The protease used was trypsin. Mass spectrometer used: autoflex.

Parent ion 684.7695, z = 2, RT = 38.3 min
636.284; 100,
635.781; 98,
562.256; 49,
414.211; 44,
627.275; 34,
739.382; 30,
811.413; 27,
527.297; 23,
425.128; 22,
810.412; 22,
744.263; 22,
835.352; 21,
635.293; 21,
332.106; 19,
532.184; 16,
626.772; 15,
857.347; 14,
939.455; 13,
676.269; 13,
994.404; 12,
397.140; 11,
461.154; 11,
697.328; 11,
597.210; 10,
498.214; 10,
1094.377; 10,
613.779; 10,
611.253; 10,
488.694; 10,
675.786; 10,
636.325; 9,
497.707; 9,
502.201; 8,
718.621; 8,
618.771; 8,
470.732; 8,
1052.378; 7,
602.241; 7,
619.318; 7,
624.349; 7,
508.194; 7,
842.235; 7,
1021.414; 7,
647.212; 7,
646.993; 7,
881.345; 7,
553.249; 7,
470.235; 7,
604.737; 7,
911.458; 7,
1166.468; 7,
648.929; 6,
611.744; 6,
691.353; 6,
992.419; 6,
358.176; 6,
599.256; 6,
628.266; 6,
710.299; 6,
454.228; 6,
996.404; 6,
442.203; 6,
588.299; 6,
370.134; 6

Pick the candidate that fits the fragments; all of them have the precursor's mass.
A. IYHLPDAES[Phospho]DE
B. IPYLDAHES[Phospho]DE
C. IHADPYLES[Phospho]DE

A, that is, IYHLPDAES[Phospho]DE.

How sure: very strong, 99%
Identified fragments: 842.235 -> y7; 414.211 -> b3; 527.297 -> b4; 624.349 -> b5; 739.382 -> b6; 810.412 -> b7; 939.455 -> b8; 470.235 -> b8++; 611.253 -> b10++; 332.106 -> y3-H3PO4; 461.154 -> y4-H3PO4; 532.184 -> y5-H3PO4; 647.212 -> y6-H3PO4; 744.263 -> y7-H3PO4; 857.347 -> y8-H3PO4; 994.404 -> y9-H3PO4; 497.707 -> y9-H3PO4++; 562.256 -> b10-H3PO4++; 602.241 -> b10-H2O++; 911.458 -> a8; 635.781 -> precursor-H3PO4++; 676.269 -> precursor-NH3++; 636.284 -> precursor-H3PO4++ 13C